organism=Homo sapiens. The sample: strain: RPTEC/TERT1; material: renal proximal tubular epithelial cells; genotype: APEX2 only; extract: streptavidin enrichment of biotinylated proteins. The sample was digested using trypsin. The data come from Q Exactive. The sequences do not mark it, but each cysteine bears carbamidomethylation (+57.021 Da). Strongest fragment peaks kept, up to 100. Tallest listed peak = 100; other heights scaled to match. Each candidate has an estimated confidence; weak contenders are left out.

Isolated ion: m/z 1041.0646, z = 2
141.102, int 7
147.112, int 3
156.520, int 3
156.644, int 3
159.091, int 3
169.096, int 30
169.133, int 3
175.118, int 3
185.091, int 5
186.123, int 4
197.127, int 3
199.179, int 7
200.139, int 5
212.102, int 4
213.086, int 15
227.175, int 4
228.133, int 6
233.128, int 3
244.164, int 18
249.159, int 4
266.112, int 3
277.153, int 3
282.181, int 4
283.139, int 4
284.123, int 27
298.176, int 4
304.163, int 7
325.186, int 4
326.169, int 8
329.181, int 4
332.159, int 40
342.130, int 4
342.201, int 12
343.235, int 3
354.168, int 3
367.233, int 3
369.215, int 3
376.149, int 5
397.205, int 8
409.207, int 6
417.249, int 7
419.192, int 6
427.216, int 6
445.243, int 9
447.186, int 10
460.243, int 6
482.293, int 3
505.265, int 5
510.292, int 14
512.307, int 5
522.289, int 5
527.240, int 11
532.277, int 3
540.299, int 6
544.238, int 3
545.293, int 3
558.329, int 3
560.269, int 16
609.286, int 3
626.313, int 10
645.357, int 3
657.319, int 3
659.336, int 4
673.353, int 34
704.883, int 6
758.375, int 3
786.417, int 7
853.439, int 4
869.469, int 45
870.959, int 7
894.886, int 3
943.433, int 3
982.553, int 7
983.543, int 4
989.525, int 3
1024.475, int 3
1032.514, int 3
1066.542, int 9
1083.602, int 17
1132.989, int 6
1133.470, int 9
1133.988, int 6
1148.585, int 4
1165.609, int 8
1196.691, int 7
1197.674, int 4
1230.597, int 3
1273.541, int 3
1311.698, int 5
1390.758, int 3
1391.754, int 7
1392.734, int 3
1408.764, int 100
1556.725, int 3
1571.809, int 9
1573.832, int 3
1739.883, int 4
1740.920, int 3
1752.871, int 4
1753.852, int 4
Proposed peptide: ILDPAYPDITLPLNSDVPK (confidence 99%)
PTMs: none
Molecular formula: C96H153N21O30
Precursor mass error: +2.6 ppm
Share of listed intensity explained: 65%
Bond coverage: 13 of 18
Protein's organism: Homo sapiens
Observed mass: 2080.115 Da
Residues the ladder does not order: P4-A5, P7-D8, P12-L13, S15-D16
Labelled peaks:
ion	m/z
internal PA-CO	141.102
y1	147.112
internal PA	169.096
internal VP-CO	169.133
internal DP-CO	185.091
internal VP	197.127
a2	199.179
internal LN-CO	200.139
internal DP	213.086
b2	227.175
internal LN	228.133
y2	244.164
internal DPA	284.123
internal PLN	325.186
internal LDP	326.169
internal PAY	332.159
b3	342.201
y3	343.235
internal YPD	376.149
internal LDPA	397.205
internal PDIT	427.216
internal DPAY	447.186
a5	482.293
b5	510.292
internal PLNSD	527.240
internal PDITL	540.299
internal PAYPD	544.238
y5	545.293
internal PLNSDV	626.313
a6	645.357
internal PAYPDI	657.319
y6	659.336
b6	673.353
y13^2	704.883
y14^2	786.417
y8	869.469
y9	982.553
y10	1083.602
y11	1196.691
y13-H2O	1390.758
y13	1408.764